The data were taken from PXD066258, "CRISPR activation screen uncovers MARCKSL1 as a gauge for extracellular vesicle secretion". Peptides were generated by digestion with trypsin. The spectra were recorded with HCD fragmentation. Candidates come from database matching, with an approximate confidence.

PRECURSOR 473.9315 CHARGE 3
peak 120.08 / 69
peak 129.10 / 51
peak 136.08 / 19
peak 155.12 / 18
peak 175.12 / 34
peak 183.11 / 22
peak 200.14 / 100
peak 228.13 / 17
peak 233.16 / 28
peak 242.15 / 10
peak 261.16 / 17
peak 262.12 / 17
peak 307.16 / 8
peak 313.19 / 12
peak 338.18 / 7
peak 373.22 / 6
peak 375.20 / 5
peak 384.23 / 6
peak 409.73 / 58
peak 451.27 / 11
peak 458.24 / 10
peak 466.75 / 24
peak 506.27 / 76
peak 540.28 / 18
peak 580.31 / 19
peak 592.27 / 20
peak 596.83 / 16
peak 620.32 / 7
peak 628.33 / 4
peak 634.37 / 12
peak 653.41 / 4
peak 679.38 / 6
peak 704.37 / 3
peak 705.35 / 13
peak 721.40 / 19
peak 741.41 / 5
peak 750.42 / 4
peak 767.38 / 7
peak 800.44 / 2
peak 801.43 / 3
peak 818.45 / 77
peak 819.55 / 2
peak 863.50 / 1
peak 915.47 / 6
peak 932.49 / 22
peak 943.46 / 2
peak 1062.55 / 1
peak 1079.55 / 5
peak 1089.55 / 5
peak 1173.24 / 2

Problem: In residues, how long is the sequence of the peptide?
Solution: 12 amino acid residues.

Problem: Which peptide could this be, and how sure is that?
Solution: NLLFNPSKPFSR (very strong)

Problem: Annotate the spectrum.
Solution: a2+ at 200.14; y7+ at 818.45; y4+ at 506.27; Imm-F at 120.08; y7++ at 409.73; y1+ at 175.12; internal LF-CO at 233.16; y8++ at 466.75; y8+ at 932.49; y6+ at 721.40; y9++ at 540.28; internal LF at 261.16; b2+ at 228.13; internal FN at 262.12; y10++ at 596.83; y5+ at 634.37; internal PSK at 313.19; y8-NH3++ at 458.24; internal KPF at 373.22; y8-NH3+ at 915.47; y9+ at 1079.55; internal LFN at 375.20; y6-NH3+ at 704.37; y7-NH3+ at 801.43; y7-H2O+ at 800.44

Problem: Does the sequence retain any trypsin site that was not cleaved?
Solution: No, none.

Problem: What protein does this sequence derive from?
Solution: Neurofibromin (NF1, P21359), residues 355 to 366.